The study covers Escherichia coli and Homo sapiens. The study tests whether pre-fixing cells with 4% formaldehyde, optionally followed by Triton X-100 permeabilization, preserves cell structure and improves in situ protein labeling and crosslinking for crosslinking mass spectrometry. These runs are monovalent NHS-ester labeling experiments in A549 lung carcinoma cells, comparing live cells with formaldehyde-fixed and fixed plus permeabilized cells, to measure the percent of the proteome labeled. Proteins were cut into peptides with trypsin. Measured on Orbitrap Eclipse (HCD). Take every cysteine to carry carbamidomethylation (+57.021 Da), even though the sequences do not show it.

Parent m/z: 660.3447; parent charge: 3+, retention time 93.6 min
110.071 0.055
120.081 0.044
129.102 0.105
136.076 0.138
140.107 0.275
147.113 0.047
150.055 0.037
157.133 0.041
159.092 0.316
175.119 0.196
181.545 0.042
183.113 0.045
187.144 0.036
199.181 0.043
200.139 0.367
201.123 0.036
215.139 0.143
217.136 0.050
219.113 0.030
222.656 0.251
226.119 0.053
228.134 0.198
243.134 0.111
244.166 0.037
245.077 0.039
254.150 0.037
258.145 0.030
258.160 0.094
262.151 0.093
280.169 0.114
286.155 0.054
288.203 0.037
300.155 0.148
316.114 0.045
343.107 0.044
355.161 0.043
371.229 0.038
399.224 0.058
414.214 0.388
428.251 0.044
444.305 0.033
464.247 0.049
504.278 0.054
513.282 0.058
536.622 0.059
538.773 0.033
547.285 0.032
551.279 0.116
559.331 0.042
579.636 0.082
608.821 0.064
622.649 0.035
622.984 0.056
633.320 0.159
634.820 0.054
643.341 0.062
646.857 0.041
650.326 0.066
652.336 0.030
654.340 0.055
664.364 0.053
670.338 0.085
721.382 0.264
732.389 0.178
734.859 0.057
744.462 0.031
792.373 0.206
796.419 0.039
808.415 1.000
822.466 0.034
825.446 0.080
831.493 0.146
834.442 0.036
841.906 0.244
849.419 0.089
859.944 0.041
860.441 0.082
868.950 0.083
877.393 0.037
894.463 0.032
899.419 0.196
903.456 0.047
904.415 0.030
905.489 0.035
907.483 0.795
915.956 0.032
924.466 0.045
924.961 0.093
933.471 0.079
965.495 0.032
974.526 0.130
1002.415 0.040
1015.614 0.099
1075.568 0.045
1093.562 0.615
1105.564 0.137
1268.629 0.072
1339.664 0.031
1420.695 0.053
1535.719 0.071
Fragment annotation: 136.08 imm Y, 175.12 y1, 215.14 a2, 222.66 y3²⁺, 243.13 b2, 280.17 y4²⁺, 444.31 y3, 536.62 y13³⁺, 559.33 y4, 579.64 y14³⁺, 622.65 y15³⁺, 622.98 y15³⁺+i, 646.86 y10²⁺, 654.34 prec-H2O³⁺, 859.94 y14-H2O²⁺, 860.44 y14-NH3²⁺, 868.95 y14²⁺, 924.96 y15-NH3²⁺, 933.47 y15²⁺, 1420.70 b12, 1535.72 b13
Peptide: IEESIDRVYSLDDIRR, 90%
PTMs: none; Molecular formula: C84H139N25O30; Mass error: +0.2 ppm; Explained intensity: 17%; Cleavages seen: 7 of 15; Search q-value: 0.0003; Protein: DNA replication licensing factor MCM6 (MCM6, Q14566); Location: 559-574; Measured neutral mass: 1978.012 Da
Likely also present: NLWVSGLSSTTR (2+, m/z 660.85): 228.13 b2, 414.21 b3, 464.25 y4, 513.28 b4, 551.28 y5, 664.36 y6, 721.38 y7, 808.42 y8, 907.48 y9, 1093.56 y10